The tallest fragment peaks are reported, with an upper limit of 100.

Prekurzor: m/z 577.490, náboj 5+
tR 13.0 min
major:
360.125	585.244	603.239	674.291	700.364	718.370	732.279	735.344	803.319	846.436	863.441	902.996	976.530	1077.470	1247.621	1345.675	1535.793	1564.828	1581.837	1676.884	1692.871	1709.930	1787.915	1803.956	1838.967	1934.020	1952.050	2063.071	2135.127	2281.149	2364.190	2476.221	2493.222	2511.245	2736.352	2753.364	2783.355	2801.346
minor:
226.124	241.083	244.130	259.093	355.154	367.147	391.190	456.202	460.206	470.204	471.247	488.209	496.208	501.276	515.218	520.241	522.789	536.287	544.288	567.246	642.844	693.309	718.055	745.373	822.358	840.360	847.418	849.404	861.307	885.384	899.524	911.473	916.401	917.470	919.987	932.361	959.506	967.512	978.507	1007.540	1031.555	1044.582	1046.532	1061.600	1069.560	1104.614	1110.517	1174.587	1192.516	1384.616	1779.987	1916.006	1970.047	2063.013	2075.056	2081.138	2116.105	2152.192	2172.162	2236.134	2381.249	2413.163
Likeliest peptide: [Acetyl]-SDKPDM[Oxidation]AEIEKFDKSKLKKTETQE (confidence 0.99)
Modifications: acetylation on the N-terminus and oxidation on M6 | Elemental formula: C123H203N31O46S | Explained intensity: 53% | Cleavages seen: 13 of 23 | Source protein: Thymosin beta-4 (Tmsb4x, P62329) | Protein positions: 2-25
Fragment assignments: b5 (585.244), y21 (2511.245), y21-H2O (2493.222), y18-NH3 (2135.127), b23 (2736.352), y16-H2O (1934.020), y17-H2O (2063.071), y13-NH3 (1564.828), y16 (1952.050), b6 (732.279), b7 (803.319), internal PDM[Oxidation] (360.125), y13 (1581.837), y14 (1709.930), y21-NH3 2+ (1247.621), y15 (1838.967), y6 (735.344), y19-H2O (2281.149), y8 (976.530), y7 (863.441), b5-H2O (567.246), b8 (932.361), y18 3+ (718.055), y15-NH3 2+ (911.473), internal EKFD (520.241), internal DKPD (456.202), y16-H2O 2+ (967.512), y15 2+ (919.987), y8-NH3 (959.506), internal KPDM[Oxidation] (488.209), b3-H2O (355.154), internal KFD (391.190), y2-NH3 (259.093), internal DK (244.130), y9 (1104.614), internal TETQ (460.206)

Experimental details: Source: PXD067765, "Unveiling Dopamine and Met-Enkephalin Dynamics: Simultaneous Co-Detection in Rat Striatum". Sample organism: Rattus norvegicus. Released neuropeptides captured on C18 microbeads placed on striatal slices, eluted and analysed by nanoLC-nanoESI-TIMS-MS/MS on a Bruker timsTOF Pro 2. The sample: material: striatal slice releasate; extract: C18 microbead capture. Digestion: none; peptides measured without protease treatment. Instrument of acquisition: timsTOF Pro 2.